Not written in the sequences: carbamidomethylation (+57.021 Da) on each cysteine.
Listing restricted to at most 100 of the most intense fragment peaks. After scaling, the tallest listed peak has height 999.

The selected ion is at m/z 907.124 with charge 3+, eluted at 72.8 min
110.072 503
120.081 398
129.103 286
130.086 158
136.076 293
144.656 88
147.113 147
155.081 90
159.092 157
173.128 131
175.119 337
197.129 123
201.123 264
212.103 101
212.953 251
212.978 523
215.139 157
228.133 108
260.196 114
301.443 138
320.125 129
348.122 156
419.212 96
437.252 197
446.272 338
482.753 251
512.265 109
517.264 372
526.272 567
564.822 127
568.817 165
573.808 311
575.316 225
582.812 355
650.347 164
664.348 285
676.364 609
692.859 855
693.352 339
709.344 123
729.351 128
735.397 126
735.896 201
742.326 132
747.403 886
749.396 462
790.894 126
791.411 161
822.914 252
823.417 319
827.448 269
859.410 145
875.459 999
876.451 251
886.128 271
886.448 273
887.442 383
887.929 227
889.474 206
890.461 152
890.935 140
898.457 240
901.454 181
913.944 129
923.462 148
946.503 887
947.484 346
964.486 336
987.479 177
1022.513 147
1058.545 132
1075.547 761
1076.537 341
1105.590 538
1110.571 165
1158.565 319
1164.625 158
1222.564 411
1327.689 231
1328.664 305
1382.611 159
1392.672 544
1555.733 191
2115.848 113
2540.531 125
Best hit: ISVHYNIHSLYGLM[Oxidation]EAQATESALR
ID confidence: 99%
Modified residues: oxidation on M14; Monoisotopic mass: 2718.3436 Da; Intensity explained: 60%; From protein: Lysosomal alpha-glucosidase isoform X1 (gaa2, A0A8M3AXU8); Position in protein: 597-620; Protein's organism: Danio rerio; Residues the ladder does not order: I1-S2, V3-H4, Y5-I7, S21-L23
Peak annotations: 175.119 y_1+ +R, 446.272 y_4+ +SAL, 575.316 y_5+ +E, 676.364 y_6+ +T, 747.403 y_7+ +A, 875.459 y_8+ +Q, 946.503 y_9+ +A, 1075.547 y_10+ +E, 1222.564 y_11+ +M[Oxidation], 1392.672 y_13+ +GL, 1555.733 y_14+ +Y, 201.123 b_2+ +IS, 437.252 b_4+ +VH, 827.448 b_7+ +YNI, 964.486 b_8+ +H, 482.753 b_8++, 526.272 b_9++ +S, 1164.625 b_10+ +L, 582.812 b_10++, 1327.689 b_11+ +Y, 664.348 b_11++, 692.859 b_12++ +G, 749.396 b_13++ +L, 822.914 b_14++ +M[Oxidation], 887.442 b_15++ +E, 1022.513 b_18++ +AQA, 947.484 b_8-NH3+, 517.264 b_9-H2O++, 573.808 b_10-H2O++, 913.944 b_16-H2O++, 173.128 a_2+, 901.454 p-NH3+++, 228.133 int(NI), 348.122 int(M[Oxidation]EA), 110.072 imm. H, 136.076 imm. Y, 823.417 b_14++ isotope

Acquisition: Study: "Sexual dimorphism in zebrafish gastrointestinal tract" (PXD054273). Origin (species): Danio rerio. GI tract homogenized in 1% SDS with sonication; proteins run ~2 cm into 12% SDS-PAGE, in-gel reduction, alkylation and trypsin digestion; peptides extracted with formic acid/acetonitrile; label-free LC-MS/MS on Q Exactive HF. Recorded for this sample: material: gastrointestinal tract. The proteins were cleaved with trypsin. MS2 spectra: HCD, acquired on Q Exactive HF.